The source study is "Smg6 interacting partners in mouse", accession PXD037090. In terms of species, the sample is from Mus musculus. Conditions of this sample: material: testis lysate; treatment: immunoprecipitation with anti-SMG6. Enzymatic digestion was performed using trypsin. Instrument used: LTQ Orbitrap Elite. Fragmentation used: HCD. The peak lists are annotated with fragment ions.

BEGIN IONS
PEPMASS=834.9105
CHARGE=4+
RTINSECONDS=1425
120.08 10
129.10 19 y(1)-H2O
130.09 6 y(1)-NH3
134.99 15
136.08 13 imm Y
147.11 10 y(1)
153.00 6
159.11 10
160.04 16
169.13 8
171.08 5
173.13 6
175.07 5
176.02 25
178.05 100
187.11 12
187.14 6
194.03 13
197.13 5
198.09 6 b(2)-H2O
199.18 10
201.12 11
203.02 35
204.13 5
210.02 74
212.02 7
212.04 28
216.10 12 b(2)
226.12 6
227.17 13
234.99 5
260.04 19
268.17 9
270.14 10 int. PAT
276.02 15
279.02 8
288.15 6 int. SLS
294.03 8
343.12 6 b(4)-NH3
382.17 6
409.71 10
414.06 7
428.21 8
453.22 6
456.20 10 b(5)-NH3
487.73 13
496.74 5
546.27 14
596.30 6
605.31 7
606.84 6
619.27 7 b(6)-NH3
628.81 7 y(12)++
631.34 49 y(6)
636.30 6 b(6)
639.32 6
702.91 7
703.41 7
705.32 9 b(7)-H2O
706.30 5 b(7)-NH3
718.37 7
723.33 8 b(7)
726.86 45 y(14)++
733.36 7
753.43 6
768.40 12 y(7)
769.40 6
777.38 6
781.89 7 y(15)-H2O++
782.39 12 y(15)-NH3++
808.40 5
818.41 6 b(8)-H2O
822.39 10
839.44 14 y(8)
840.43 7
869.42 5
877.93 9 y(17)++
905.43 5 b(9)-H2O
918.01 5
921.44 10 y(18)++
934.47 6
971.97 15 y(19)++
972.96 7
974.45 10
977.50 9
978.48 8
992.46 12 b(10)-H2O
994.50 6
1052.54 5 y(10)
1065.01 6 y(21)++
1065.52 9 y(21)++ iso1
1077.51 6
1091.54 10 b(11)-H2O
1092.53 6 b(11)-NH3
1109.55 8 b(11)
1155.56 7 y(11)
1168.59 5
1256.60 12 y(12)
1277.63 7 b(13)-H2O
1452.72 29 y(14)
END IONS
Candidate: QSSGLYSLSSVVSVTSSSQPVTCNVAHPATNTK
Reliability: firm
PTMs: none
Monoisotopic mass: 3335.6303 Da
Mass error: -5.2 ppm
Bond coverage: 16 of 32
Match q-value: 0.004
Residues whose order the peaks leave open: Q1-S2, S3-Y6, L8-V11, S13-V14, S17-Q19, P20-V21, N24-V25, P28-T32